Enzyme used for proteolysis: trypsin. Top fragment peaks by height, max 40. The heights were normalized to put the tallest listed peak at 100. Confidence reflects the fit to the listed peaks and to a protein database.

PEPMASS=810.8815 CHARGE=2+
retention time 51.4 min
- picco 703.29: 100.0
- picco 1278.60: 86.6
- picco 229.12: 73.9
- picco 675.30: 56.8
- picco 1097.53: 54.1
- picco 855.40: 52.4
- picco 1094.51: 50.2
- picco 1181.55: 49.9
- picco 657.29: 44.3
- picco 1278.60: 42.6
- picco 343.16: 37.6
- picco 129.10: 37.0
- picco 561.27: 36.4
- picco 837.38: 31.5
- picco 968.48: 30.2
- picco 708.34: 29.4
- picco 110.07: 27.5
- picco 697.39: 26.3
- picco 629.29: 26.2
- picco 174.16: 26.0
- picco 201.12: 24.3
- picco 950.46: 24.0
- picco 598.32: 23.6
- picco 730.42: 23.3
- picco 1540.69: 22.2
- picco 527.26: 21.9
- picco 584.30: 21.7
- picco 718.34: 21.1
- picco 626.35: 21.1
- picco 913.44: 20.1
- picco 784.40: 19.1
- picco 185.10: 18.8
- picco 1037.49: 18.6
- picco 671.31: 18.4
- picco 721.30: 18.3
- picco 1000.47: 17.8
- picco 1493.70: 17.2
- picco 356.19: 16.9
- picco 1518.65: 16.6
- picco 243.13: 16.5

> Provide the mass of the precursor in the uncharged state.
(m/z − 1.00728) × 2 = 1619.748 Da.

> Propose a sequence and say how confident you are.
1) LDNPSGSLEFHLEY, near certain

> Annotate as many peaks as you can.
immonium H	110.07
a2	201.12
b2	229.12
int. LE	243.13
b3	343.16
int. LEFH	527.26
y4	561.27
y5	708.34
b8	784.40
y6	837.38
b9	913.44
y7	950.46
y8	1037.49
y9	1094.51
y10	1181.55
y11	1278.60

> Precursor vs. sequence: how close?
Calculation gives m/z 810.8807, hence an error of +1.0 ppm.

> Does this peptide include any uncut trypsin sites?
No site was missed.